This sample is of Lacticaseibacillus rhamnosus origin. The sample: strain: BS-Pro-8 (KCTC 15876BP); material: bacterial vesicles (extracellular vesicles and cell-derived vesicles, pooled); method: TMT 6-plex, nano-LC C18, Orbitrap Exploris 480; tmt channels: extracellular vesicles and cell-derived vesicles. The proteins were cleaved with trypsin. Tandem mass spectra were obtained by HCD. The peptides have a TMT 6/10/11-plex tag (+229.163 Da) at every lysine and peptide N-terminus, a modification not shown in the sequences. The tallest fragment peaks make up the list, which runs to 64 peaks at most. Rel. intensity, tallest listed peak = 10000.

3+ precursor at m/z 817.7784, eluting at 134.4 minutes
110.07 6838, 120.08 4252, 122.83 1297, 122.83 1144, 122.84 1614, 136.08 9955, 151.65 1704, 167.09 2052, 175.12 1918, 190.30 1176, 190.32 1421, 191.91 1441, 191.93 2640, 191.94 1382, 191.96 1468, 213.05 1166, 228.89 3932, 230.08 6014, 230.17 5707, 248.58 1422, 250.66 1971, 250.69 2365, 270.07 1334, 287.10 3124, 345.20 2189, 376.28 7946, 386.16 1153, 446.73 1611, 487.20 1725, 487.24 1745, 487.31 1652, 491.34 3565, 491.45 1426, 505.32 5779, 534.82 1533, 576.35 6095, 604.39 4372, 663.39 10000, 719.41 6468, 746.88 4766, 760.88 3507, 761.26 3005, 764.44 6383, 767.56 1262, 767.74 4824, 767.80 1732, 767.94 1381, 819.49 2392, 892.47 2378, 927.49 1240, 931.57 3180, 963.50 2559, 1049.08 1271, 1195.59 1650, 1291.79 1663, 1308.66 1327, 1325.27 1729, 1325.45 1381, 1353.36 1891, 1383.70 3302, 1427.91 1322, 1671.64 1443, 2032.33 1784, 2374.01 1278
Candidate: ALDTFDAYSIGHIVN(deam)EVK
Confidence: fair
Could also be: ALDTFDAYSIGHIVN(deam)VEK [speculative]
The order of two neighbouring residues is in doubt.
Explained peaks (best match): 376.28: y1+ | 604.39: y3+ | 719.41: y4+ | 931.57: y6+ | 534.82: y7++ | 663.39: y10++ | 892.47: b6+ | 963.50: b7+ | 1383.70: b11+ | 760.88: b12++ | 1195.59: b9-H2O+ | 1308.66: b10-H2O+ | 110.07: immonium H | 120.08: immonium F | 136.08: immonium Y | 230.17: tag ion